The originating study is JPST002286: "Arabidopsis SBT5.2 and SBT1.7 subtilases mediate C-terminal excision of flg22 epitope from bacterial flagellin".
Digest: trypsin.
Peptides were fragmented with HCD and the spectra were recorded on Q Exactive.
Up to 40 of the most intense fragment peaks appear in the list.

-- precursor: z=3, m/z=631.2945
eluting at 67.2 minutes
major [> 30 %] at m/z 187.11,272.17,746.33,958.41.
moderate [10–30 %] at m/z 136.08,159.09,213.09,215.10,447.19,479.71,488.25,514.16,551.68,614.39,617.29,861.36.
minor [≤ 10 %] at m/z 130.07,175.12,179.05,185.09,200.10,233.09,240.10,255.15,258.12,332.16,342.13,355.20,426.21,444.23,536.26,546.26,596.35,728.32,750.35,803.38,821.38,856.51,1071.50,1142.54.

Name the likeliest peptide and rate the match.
{"DVYSVWALPDEESEPR": "99%"}

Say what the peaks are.
ion	m/z
Y immonium	136.08
W immonium	159.09
y1	175.12
int. PD-CO	185.09
a2	187.11
int. PD	213.09
b2	215.10
y2-NH3	255.15
int. WA	258.12
y2	272.17
int. PDE	342.13
int. SVWA	444.23
b4-H2O	447.19
y8++	479.71
y4	488.25
y9++	536.26
b5-H2O	546.26
y5	617.29
y6-H2O	728.32
y6	746.33
b6	750.35
b7-H2O	803.38
b7	821.38
y7	861.36
y8	958.41
y9	1071.50
y10	1142.54

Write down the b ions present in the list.
b2, b6 and b7.

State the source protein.
Cyclic phosphodiesterase (At4g18930, O04147, Arabidopsis thaliana), residues 7 to 22; it is shared, with other genes numbering 1.

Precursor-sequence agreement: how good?
m/z (calc) = 631.2951; error = -1.0 ppm.

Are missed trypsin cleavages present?
No.